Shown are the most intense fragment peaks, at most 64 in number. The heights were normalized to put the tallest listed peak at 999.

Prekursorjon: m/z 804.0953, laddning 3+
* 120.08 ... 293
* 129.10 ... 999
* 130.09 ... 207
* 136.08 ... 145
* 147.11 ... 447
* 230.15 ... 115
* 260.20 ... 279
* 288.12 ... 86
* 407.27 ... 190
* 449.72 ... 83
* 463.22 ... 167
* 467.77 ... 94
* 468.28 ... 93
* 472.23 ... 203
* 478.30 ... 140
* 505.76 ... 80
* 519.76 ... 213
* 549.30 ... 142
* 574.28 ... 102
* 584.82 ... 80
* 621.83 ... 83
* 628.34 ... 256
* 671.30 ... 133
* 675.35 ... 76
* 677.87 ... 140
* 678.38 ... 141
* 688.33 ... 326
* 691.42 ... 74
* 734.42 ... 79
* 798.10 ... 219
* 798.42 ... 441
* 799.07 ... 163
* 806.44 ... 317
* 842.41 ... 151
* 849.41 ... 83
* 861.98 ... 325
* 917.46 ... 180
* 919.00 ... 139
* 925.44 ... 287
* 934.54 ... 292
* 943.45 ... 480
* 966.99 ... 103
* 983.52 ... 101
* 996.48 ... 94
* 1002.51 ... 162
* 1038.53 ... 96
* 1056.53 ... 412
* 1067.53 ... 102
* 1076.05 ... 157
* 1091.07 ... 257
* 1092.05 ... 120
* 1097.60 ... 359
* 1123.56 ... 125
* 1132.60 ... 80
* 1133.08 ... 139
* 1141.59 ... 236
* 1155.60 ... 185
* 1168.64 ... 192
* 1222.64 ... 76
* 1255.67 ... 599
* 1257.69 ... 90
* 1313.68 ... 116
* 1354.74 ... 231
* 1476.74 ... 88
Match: KTSQENPGTIVSAYKDNVAFIK, 99%
Chemical formula: C107H172N28O35
Bond coverage: 19 of 21
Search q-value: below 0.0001
Protein match: Phosphoribosylformylglycinamidine synthase (purL, F0RIM6)
Location: 206-227
Species: Cellulophaga lytica
Precursor neutral mass: 2409.264 Da
What each peak is: {"imm. F": 120.08, "y1-H2O": 129.10, "y1-NH3": 130.09, "imm. Y": 136.08, "y1": 147.11, "b2": 230.15, "y2": 260.20, "y3": 407.27, "b9-H2O++": 463.22, "y8++": 467.77, "int PGTIV": 468.28, "b9++": 472.23, "y4": 478.30, "b10-H2O++": 519.76, "y9++": 549.30, "b5": 574.28, "y10++": 584.82, "b12++": 621.83, "y11++": 628.34, "b6-NH3": 671.30, "y12++": 677.87, "y12++ iso1": 678.38, "b6": 688.33, "y6": 691.42, "y13++": 734.42, "prec-H2O+++": 798.10, "prec-NH3+++": 798.42, "y7": 806.44, "b8": 842.41, "y16++": 861.98, "b17++": 917.46, "y17++": 919.00, "b9-H2O": 925.44, "y8": 934.54, "b9": 943.45, "b18++": 966.99, "y18++": 983.52, "b19++": 1002.51, "b10-H2O": 1038.53, "b10": 1056.53, "b20-NH3++": 1067.53, "b20++": 1076.05, "y20++": 1091.07, "y9": 1097.60, "y21-NH3++": 1133.08, "y21++": 1141.59, "b11": 1155.60, "y10": 1168.64, "y11": 1255.67, "b13": 1313.68, "y12": 1354.74, "b14": 1476.74}

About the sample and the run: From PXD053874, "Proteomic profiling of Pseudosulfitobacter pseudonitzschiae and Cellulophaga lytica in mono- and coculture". Species listed for the study: Cellulophaga lytica and Pseudosulfitobacter pseudonitzschiae. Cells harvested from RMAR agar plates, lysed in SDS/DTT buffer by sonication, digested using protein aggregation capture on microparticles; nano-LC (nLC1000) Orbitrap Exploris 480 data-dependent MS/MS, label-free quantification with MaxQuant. Sample details: material: cells from agar colonies; medium: RMAR agar (1.2% agar). The enzyme used for digestion was trypsin. The mass spectrometer used was Orbitrap Exploris 480, with HCD as the fragmentation method.